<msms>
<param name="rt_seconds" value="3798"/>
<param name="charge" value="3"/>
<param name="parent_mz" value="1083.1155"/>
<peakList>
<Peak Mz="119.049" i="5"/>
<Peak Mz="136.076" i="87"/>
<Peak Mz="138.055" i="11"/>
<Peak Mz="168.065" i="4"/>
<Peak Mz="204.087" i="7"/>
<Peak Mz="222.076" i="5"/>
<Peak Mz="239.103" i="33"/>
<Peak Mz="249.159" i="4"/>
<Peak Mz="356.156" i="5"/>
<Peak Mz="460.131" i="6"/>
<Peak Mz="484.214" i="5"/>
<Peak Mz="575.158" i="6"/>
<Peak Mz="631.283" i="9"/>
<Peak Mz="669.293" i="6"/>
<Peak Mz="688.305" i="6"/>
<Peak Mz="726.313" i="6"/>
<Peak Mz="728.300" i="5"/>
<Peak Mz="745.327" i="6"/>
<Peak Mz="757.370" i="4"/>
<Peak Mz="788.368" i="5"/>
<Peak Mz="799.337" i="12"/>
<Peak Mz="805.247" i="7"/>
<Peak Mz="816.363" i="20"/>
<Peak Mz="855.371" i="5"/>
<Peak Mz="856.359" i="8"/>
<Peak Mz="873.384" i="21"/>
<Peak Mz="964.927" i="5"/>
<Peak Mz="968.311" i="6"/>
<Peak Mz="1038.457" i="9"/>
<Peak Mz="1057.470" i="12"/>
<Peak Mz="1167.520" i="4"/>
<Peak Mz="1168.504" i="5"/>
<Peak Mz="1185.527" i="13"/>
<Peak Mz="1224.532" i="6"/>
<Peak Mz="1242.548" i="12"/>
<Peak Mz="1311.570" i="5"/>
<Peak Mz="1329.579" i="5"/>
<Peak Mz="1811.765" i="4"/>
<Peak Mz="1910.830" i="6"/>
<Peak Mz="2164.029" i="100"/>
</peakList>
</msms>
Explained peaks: 239.10 (y2) | 631.28 (b6) | 688.31 (b7) | 745.33 (b8) | 816.36 (b9) | 873.38 (b10) | 1057.47 (b12) | 1185.53 (b13) | 1242.55 (b14) | 1329.58 (b15) | 728.30 (b8-NH3) | 799.34 (b9-NH3) | 855.37 (b10-H2O) | 856.36 (b10-NH3) | 1167.52 (b13-H2O) | 1168.50 (b13-NH3) | 1224.53 (b14-H2O) | 1311.57 (b15-H2O) | 1811.77 (b22-H2O) | 1910.83 (b23-H2O) | 788.37 (a9) | 356.16 (int. PSGN) | 460.13 (int. DNDD) | 484.21 (int. PSGNQ) | 136.08 (imm Y)
Possible peptides:
* FPSGNQGGAGPSQGSGGGTGGNVYTEDNDDDLYG (highly likely)
Modifications: none
Cleavages seen: 10 of 33
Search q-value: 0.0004
Protein: Transitional endoplasmic reticulum ATPase (Vcp, P46462)
Residues: 773-806
Taxon: Rattus norvegicus

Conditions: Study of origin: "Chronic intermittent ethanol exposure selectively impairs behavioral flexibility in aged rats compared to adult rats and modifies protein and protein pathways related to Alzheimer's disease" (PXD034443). Derived from Rattus norvegicus. Digestion was done with trypsin. These spectra were measured on Q Exactive HF.